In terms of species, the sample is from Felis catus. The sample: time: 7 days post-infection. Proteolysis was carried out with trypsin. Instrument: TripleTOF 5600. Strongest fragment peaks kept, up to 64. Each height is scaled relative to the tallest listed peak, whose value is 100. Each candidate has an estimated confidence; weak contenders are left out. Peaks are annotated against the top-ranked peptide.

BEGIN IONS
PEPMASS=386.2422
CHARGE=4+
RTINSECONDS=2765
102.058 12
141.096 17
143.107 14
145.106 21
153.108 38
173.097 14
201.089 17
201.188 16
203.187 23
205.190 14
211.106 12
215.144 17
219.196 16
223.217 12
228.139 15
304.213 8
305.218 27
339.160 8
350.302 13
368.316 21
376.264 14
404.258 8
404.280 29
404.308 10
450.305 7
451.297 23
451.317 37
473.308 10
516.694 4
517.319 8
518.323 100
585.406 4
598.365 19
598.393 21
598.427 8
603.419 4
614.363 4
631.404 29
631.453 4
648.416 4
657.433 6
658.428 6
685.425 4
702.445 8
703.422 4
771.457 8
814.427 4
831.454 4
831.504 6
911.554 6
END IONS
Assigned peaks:
451.317	y1 +K[+304.2054]
598.393	y2 +F
911.554	y5 +AEL
404.280	b1 +[+304.2054]-V
518.323	b2 +N
631.404	b3 +L
702.445	b4 +A
831.504	b5 +E
685.425	b4-NH3
603.419	a3
First choice: [+304.2054]-VNLAELFK[+304.2054] [near certain]
Chemical formula: C58[13C]14H120N16[15N]2O18 | Calculated mass: 1540.9438 Da | Explained intensity: 33% | Protein: Peroxiredoxin-5 (A0ABI7YRC6) | Organism: Felis catus | Order not fixed by the main ion series: none